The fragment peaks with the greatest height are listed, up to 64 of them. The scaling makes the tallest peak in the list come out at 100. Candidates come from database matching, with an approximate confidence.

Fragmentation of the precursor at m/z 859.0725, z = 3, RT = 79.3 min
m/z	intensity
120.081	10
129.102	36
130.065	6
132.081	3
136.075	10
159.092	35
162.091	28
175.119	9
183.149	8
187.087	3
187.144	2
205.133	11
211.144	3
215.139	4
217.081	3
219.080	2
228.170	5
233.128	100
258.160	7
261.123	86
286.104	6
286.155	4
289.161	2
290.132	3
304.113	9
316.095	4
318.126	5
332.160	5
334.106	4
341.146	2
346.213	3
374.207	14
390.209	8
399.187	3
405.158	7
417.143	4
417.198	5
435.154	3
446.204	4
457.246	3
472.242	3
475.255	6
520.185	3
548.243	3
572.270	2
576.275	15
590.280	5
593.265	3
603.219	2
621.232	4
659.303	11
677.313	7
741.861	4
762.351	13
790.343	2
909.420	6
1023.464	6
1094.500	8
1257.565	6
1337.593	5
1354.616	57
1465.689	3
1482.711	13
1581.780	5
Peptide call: [Delta:H(2)C(2)]-YALTDSMWVKPYANFWGETNR
Est. probability: 90%
Other contenders: none found
Mods: an acetaldehyde adduct on the N-terminus | Share of listed intensity explained: 86% | Bond coverage: 17 of 20 | From protein: Major outer sheath protein (TDE_0405, F7IWF6) | Neutral mass: 2574.196 Da | Order taken from the database: Y1-A2, M7-W8, G17-E18
Peak assignments: F immonium 120.081, Y immonium 136.075, W immonium 159.092, a_1 162.091, y_1 175.119, LT-CO internal 187.144, LT internal 215.139, TD internal 217.081, SM internal 219.080, VK internal 228.170, a_2 233.128, WV-CO internal 258.160, b_2 261.123, TDS-H2O internal 286.104, WV internal 286.155, y_2 289.161, MW-CO internal 290.132, TDS internal 304.113, DSM-H2O internal 316.095, MW internal 318.126, PYA internal 332.160, DSM internal 334.106, a_3 346.213, b_3 374.207, y_3 390.209, SMW internal 405.158, MWV internal 417.198, TDSM internal 435.154, y_7-H2O(2+) 446.204, b_4-H2O 457.246, b_4 475.255, DSMW internal 520.185, b_5-H2O 572.270, y_5 576.275, b_5 590.280, b_6-H2O 659.303, b_6 677.313, y_12(2+) 741.861, y_6 762.351, b_7-H2O 790.343, y_7 909.420, y_8 1023.464, y_9 1094.500, y_10 1257.565, y_11-NH3 1337.593, y_11 1354.616, y_12-NH3 1465.689, y_12 1482.711, y_13 1581.780

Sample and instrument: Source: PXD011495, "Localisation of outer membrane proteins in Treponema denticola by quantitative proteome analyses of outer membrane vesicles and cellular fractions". The sample originates from Treponema denticola ATCC 35405. Sample conditions: strain: ATCC 35405. Digestion: trypsin. The data come from Q Exactive.